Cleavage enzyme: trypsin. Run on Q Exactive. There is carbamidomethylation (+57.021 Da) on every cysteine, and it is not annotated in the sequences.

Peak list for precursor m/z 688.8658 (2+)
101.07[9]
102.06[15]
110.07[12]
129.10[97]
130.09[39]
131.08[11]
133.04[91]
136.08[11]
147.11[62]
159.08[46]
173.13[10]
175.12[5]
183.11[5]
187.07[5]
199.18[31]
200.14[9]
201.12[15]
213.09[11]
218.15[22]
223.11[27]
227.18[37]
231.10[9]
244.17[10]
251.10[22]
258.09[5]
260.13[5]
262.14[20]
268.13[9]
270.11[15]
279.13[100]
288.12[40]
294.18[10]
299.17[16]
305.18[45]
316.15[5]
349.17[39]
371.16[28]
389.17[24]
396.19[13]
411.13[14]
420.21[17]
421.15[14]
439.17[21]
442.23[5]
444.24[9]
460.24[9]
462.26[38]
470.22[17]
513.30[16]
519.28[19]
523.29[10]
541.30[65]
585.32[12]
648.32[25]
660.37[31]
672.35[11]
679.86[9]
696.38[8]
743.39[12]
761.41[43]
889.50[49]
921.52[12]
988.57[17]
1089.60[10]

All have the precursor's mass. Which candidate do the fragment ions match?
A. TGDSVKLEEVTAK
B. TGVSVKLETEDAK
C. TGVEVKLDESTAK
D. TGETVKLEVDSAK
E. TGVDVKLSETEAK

Best fit: D
b and y ion matches: 3 for A, 4 for B, 3 for C, 12 for D and 3 for E.

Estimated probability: 99%
Peaks accounted for: 102.06 E immonium, 129.10 y1-H2O, 130.09 y1-NH3, 131.08 a2, 147.11 y1, 159.08 b2, 200.14 y2-H2O, 201.12 y2-NH3, 218.15 y2, 260.13 a3, 270.11 b3-H2O, 288.12 b3, 305.18 y3, 316.15 y6-NH3^2+, 371.16 b4-H2O, 389.17 b4, 420.21 y4, 470.22 b5-H2O, 519.28 y5, 648.32 y6, 679.86 precursor-H2O^2+, 743.39 y7-H2O, 761.41 y7, 889.50 y8, 988.57 y9